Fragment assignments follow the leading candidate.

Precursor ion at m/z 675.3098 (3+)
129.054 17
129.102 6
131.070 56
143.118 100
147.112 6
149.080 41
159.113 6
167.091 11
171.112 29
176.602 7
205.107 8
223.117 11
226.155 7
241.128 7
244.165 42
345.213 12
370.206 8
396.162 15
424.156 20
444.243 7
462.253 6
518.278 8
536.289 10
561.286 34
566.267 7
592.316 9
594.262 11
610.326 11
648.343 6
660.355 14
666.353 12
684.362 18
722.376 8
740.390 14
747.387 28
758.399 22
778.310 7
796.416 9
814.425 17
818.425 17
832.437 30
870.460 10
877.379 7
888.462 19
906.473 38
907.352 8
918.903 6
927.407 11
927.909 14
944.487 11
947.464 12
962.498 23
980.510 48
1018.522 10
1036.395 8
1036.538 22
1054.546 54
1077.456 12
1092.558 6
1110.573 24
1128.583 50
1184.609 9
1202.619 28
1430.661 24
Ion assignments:
| m/z | ion |
|---|---|
| 147.112 | y1 +K |
| 244.165 | y2 +P |
| 345.213 | y3 +T |
| 561.286 | y5 +SE |
| 660.355 | y6 +V |
| 747.387 | y7 +S |
| 818.425 | y8 +A |
| 947.464 | y9 +E |
| 1430.661 | y14 |
| 927.407 | y18++ |
| 171.112 | b2 +AV |
| 594.262 | b6 |
| 877.379 | b9 +PGE |
| 1077.456 | b11 +AE |
| 129.102 | y1-H2O |
| 226.155 | y2-H2O |
| 918.903 | y18-NH3++ |
| 143.118 | a2 |
| 566.267 | a6 |
| 424.156 | DNGH internal |
| 927.909 | y18++ isotope |
Top candidate: AVDNGHPGEAEEASVSETPK
Match probability: 0.99
Mods: none | Molecular formula: C83H130N24O35 | Calculated monoisotopic mass: 2022.9130 Da | Precursor mass error: -2.7 ppm | Cleavages seen: 11 of 19 | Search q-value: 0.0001

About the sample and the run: The sample is from Marchantia polymorpha. Cleaved with trypsin. Run on Orbitrap Exploris 480, fragmented with HCD.